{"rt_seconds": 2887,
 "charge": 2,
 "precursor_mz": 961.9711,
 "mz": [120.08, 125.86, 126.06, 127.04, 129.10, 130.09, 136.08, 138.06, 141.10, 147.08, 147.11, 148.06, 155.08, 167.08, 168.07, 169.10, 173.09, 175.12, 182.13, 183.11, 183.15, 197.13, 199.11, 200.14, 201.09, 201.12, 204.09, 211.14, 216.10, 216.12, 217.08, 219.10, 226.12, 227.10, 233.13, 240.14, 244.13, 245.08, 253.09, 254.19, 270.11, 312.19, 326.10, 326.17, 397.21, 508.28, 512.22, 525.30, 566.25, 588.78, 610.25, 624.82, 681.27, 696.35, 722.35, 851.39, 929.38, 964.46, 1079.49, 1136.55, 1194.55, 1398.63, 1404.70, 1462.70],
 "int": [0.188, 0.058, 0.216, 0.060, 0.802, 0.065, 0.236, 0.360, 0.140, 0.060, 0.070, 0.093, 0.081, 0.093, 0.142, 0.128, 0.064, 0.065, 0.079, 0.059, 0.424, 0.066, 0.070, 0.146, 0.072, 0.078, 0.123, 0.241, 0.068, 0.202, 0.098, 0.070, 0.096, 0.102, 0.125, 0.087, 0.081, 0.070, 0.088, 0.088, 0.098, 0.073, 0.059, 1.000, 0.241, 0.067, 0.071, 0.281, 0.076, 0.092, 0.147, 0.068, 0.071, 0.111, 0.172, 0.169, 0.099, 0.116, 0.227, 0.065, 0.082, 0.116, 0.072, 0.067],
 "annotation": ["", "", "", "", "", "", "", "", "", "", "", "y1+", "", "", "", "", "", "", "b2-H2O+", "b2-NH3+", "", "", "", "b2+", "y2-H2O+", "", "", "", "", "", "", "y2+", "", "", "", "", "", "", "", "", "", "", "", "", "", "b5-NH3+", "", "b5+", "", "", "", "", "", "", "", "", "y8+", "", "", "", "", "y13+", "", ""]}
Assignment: KAPLDPLTSAHDELDTAE
Match probability: 0.90
Competing matches: none
Mods: none
Formula: C82H131N21O32
Theoretical neutral mass: 1921.9269 Da
Error: +0.4 ppm
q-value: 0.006
Measured neutral mass: 1921.928 Da
Order taken from the database: K1-A2, P3-D5, P6-A10, H11-T16

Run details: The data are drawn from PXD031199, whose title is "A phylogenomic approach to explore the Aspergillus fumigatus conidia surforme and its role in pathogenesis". Conditions of this sample: material: conidial surface peptides (trypsin shaving); medium: potato dextrose agar. The proteins were cleaved with trypsin. Spectra from Q Exactive HF.